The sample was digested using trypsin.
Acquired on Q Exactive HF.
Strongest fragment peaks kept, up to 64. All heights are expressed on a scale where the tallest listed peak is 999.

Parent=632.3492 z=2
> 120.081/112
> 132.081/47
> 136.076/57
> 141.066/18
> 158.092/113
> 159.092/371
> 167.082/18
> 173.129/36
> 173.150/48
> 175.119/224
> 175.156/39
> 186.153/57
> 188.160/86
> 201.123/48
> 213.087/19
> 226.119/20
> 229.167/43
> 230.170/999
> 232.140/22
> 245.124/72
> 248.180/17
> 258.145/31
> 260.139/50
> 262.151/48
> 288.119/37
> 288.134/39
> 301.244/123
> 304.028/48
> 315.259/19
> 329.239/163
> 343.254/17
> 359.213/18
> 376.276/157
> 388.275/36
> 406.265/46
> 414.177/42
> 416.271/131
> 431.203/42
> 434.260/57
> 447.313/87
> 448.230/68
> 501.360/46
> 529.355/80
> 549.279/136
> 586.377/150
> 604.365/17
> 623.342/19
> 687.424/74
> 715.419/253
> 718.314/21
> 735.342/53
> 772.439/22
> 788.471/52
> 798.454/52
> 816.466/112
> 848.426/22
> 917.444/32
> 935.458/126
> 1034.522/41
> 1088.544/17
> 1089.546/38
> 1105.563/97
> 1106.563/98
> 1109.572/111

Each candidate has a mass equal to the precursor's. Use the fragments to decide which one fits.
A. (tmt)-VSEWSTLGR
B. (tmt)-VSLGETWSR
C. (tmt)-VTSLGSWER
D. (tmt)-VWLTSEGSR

B; (tmt)-VSLGETWSR. Matched b and y fragment ions: 6 for A, 13 for B, 4 for C and 5 for D.

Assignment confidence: 0.99
Fragment matches:
mz,ion
175.119,y1
262.151,y2
448.230,y3
549.279,y4
735.342,y6
848.426,y7
935.458,y8
329.239,b1
416.271,b2
529.355,b3
586.377,b4
715.419,b5
816.466,b6
158.092,y1-NH3
245.124,y2-NH3
431.203,y3-NH3
718.314,y6-NH3
917.444,y8-H2O
798.454,b6-H2O
301.244,a1
388.275,a2
501.360,a3
687.424,a5
788.471,a6
623.342,p-H2O++
173.129,internal-SL-CO
201.123,internal-SL
258.145,internal-SLG
260.139,internal-TW-CO
288.119,internal-GET
288.134,internal-TW
159.092,imm. W
230.170,tag ion